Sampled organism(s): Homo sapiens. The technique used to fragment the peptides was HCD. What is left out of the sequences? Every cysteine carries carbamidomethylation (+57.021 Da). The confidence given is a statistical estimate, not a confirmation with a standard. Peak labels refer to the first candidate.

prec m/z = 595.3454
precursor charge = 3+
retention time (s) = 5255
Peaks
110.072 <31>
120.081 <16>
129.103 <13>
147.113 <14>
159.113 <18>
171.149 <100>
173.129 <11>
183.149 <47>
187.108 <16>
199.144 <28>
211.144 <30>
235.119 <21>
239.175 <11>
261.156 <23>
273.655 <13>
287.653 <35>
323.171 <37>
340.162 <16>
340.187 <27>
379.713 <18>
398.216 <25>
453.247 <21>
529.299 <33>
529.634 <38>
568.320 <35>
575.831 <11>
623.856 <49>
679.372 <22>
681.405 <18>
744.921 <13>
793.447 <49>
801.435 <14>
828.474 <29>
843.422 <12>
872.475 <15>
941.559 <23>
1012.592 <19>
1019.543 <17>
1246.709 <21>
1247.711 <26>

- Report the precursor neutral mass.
  1783.014 Da, from (m/z − 1.00728) × 3.

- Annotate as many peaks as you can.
  y1 +K = 147.11, y3 +GG = 261.16, y4 +H = 398.22, y6 +GI = 568.32, y7 +L = 681.41, y8 +F = 828.47, y9 +L = 941.56, y10 +A = 1012.59, y12 +PH = 1246.71, y12 2+ = 623.86, y14 2+ +IE = 744.92, y15 2+ +P = 793.45, y15 3+ = 529.30, b2 +VV = 199.14, y1-H2O = 129.10, y2-NH3 = 187.11, y13-H2O 2+ = 679.37, a2 = 171.15, int PI-CO = 183.15, int PI = 211.14, int PH = 235.12, int PIE = 340.19, imm(H) = 110.07, imm(F) = 120.08, y15 3+ M+1 = 529.63, y12 M+1 = 1247.71

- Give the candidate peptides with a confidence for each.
  VVPIEPHALFLGIHGGK
Reliability: 99%